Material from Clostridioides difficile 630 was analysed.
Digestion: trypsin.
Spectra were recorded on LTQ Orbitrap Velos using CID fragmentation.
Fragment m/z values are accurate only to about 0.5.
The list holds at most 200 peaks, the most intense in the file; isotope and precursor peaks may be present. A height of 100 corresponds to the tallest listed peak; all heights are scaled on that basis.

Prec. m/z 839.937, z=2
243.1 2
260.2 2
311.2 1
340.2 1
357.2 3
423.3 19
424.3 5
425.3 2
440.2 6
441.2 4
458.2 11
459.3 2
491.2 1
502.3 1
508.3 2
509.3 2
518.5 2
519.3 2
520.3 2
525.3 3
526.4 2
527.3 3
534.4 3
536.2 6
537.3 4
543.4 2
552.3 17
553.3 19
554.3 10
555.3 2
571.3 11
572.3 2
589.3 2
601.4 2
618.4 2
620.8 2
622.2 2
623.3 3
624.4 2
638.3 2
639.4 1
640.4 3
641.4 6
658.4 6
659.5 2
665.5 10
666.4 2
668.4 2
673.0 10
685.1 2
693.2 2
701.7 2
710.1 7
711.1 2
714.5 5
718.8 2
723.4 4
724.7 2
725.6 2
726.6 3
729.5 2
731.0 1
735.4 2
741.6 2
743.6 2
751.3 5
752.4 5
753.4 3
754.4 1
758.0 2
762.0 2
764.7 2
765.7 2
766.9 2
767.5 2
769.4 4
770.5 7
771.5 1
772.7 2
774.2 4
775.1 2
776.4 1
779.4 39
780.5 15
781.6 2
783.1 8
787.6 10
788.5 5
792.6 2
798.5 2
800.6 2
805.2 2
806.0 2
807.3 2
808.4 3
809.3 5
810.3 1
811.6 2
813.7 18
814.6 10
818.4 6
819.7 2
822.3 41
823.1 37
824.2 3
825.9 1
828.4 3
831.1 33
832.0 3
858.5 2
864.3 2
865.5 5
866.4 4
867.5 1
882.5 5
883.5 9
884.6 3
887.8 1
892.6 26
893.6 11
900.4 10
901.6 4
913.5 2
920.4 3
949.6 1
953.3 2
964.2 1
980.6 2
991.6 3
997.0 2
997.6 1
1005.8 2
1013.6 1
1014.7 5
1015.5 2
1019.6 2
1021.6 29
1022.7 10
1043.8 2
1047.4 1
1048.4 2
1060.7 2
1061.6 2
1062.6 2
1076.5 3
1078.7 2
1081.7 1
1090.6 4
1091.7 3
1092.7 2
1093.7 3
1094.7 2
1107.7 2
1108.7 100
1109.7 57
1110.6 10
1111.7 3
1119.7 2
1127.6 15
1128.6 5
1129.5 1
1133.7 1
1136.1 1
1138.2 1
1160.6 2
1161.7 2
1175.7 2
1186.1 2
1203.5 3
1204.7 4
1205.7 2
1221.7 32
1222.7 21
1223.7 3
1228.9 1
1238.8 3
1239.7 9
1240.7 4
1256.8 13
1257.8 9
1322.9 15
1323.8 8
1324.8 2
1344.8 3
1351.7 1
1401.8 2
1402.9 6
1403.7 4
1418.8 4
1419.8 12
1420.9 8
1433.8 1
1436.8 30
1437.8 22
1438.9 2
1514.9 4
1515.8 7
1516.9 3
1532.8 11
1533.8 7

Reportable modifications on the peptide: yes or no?
None to report.

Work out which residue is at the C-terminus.
K, that is, lysine.

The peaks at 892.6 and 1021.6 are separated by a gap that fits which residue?
The step is 129.0; glutamate (E) has residue mass 129.0 and matches it.

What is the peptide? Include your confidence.
NQNTLSEINLEYIK, almost certain, 99%

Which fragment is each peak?
b3 (357.2); y3 (423.3); y3 M+1 (424.3); b4-H2O (440.2); b4 (458.2); b4 M+1 (459.3); y4-H2O (534.4); a5 (543.4); y4 (552.3); b5-H2O (553.3); b5 (571.3); b5 M+1 (572.3); b6-H2O (640.4); b6-NH3 (641.4); b6 (658.4); b6 M+1 (659.5); y5 (665.5); y5 M+1 (666.4); b7-H2O (769.4); y6 (779.4); y6 M+1 (780.5); b7 (787.6); b7 M+1 (788.5); precursor-H2O 2+ (831.1); b8-H2O (882.5); b8-NH3 (883.5); b8-NH3 M+1 (884.6); y7 (892.6); y7 M+1 (893.6); b8 (900.4); b8 M+1 (901.6); b9 (1014.7); b9 M+1 (1015.5); y8 (1021.6); y8 M+1 (1022.7); y9-H2O (1090.6); y9 (1108.7); y9 M+1 (1109.7); b10 (1127.6); b10 M+1 (1128.6); y10-NH3 (1204.7); y10-NH3 M+1 (1205.7); y10 (1221.7); y10 M+1 (1222.7); b11-NH3 (1239.7); b11-NH3 M+1 (1240.7); b11 (1256.8); b11 M+1 (1257.8); y11 (1322.9); y11 M+1 (1323.8); y12-H2O (1418.8); b12 or y12-NH3 (1419.8); y12 (1436.8); y12 M+1 (1437.8); b13-H2O (1514.9); b13-NH3 (1515.8); b13-NH3 M+1 (1516.9); b13 (1532.8); b13 M+1 (1533.8)

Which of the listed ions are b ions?
b3, b4, b5, b6, b7, b8, b9, b10, b11 and b13.

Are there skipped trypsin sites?
Zero.